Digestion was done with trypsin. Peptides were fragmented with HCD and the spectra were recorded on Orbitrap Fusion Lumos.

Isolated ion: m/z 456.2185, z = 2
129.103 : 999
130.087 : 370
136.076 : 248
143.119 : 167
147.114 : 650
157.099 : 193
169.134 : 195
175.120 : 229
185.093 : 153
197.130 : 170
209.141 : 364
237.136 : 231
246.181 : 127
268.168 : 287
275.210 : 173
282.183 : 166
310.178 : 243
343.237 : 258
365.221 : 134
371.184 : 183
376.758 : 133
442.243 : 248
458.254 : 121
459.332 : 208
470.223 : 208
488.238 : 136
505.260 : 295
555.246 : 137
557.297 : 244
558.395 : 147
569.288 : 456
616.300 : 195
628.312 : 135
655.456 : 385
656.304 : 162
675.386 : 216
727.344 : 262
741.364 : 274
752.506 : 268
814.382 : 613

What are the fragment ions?
y1-H2O	129.103
y1-NH3	130.087
immonium Y	136.076
y1	147.114
a2	157.099
b2	185.093
y2	310.178
y5	656.304
y6	727.344
y7	814.382

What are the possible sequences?
PSASC[+57.0215]VYK
Estimated confidence: secure

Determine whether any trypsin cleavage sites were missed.
None were missed.

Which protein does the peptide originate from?
Vitamin K-dependent gamma-carboxylase (Ggcx, Q9QYC7), residues 339 to 346.